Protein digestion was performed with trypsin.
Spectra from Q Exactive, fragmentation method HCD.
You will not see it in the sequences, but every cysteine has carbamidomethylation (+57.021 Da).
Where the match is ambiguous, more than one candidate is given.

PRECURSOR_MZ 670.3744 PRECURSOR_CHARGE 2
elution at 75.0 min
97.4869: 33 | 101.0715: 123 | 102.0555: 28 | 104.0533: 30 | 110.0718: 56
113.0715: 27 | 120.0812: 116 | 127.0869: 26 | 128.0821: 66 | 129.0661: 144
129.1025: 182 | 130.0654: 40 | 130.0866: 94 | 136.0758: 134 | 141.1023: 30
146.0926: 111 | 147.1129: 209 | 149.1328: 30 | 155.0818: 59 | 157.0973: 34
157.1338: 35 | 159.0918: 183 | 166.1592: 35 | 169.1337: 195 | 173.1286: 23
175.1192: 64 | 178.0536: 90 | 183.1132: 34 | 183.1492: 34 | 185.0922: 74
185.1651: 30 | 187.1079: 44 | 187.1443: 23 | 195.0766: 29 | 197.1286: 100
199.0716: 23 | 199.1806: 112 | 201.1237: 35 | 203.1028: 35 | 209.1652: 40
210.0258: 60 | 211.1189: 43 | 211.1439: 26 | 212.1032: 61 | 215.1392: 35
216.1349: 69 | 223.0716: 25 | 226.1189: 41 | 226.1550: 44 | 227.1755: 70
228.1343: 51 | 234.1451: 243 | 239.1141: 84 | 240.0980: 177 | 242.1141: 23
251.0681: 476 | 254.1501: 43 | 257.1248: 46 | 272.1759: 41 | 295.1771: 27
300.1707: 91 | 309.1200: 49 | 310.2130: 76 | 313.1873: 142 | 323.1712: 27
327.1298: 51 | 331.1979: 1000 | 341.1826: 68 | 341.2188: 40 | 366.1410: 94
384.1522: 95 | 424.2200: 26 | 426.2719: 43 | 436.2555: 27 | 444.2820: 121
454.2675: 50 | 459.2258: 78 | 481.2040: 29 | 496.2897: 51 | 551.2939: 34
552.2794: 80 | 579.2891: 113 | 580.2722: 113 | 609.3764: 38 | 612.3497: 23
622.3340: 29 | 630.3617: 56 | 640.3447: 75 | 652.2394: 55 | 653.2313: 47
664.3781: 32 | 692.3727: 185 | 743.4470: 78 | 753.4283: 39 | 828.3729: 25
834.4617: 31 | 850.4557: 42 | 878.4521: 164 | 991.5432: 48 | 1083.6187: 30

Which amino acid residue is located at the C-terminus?
K = lysine.

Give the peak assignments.
m/z 147.1129: y1 +K
m/z 234.1451: y2 +S
m/z 331.1979: y3 +P
m/z 444.2820: y4 +I
m/z 630.3617: y5 +W
m/z 743.4470: y6 +I
m/z 1083.6187: y10
m/z 257.1248: b2 +QQ
m/z 129.1025: y1-H2O
m/z 130.0866: y1-NH3
m/z 216.1349: y2-H2O
m/z 313.1873: y3-H2O
m/z 426.2719: y4-H2O
m/z 612.3497: y5-H2O
m/z 239.1141: b2-H2O
m/z 240.0980: b2-NH3
m/z 327.1298: b3-NH3
m/z 384.1522: b4-NH3
m/z 481.2040: b5-NH3
m/z 579.2891: b6-H2O
m/z 580.2722: b6-NH3
m/z 692.3727: b7-H2O
m/z 878.4521: b8-H2O
m/z 991.5432: b9-H2O
m/z 101.0715: a1
m/z 127.0869: int(GP-CO)
m/z 155.0818: int(GP)
m/z 157.0973: int(PS-CO)
m/z 169.1337: int(PV-CO)
m/z 183.1492: int(IP-CO)
m/z 185.0922: int(PS)
m/z 197.1286: int(PV)
m/z 211.1439: int(IP)
m/z 242.1141: int(SGP)
m/z 254.1501: int(GPV)
m/z 272.1759: int(IW-CO)
m/z 300.1707: int(IW)
m/z 310.2130: int(PVI)
m/z 341.1826: int(SGPV)
m/z 496.2897: int(PVIW)
m/z 609.3764: int(PVIWI)
m/z 159.0918: imm W

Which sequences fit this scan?
QQSGPVIWIPSK, probability 99%

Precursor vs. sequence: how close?
The deviation from the calculated m/z of 670.3721 is +3.5 ppm.

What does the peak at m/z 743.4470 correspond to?
m/z: 743.4470 | Ion: y6 | Description: the last 6 residues (IWIPSK), charge 1+

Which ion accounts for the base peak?
The peak at m/z 331.1979 is the ion y3, which here means the last 3 residues (PSK), charge 1+.

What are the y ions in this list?
y1, y2, y3, y4, y5, y6 and y10.